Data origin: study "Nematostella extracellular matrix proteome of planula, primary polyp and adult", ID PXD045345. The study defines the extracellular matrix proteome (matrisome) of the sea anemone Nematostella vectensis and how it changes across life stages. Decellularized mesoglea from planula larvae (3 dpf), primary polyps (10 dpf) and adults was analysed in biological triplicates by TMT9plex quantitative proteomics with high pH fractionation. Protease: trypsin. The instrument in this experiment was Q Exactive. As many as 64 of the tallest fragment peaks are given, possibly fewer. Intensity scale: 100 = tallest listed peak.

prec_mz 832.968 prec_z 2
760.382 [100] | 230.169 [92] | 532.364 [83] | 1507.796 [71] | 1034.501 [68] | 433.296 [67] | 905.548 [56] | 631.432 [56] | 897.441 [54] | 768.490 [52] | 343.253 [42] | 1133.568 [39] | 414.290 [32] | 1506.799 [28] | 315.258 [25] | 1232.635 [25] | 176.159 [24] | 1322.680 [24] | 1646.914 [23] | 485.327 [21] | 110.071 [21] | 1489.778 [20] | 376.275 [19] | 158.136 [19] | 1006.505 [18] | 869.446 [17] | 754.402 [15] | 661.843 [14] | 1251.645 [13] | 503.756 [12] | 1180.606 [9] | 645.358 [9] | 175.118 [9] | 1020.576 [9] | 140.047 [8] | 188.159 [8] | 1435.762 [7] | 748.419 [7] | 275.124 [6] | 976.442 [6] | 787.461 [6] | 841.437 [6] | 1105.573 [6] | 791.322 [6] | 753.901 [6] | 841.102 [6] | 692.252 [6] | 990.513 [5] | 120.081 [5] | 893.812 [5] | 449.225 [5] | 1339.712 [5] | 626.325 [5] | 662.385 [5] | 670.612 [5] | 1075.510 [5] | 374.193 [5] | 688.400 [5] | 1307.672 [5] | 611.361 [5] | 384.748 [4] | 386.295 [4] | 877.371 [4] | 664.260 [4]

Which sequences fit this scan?
  [+229.1629]-IAAC[+57.0215]DHHVVGK[+229.1629] | almost certain, 99%

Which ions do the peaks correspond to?
- 376.275: y(1)
- 433.296: y(2)
- 532.364: y(3)
- 631.432: y(4)
- 768.490: y(5)
- 384.748: y(5)++
- 905.548: y(6)
- 1020.576: y(7)
- 1180.606: y(8)
- 1251.645: y(9)
- 626.325: y(9)++
- 1322.680: y(10)
- 661.843: y(10)++
- 343.253: b(1)
- 414.290: b(2)
- 485.327: b(3)
- 645.358: b(4)
- 760.382: b(5)
- 897.441: b(6)
- 449.225: b(6)++
- 1034.501: b(7)
- 1133.568: b(8)
- 1232.635: b(9)
- 315.258: a(1)
- 386.295: a(2)
- 869.446: a(6)
- 1006.505: a(7)
- 1105.573: a(8)
- 275.124: int(HH)
- 374.193: int(HHV)
- 110.071: H immonium
- 230.169: cleaved tag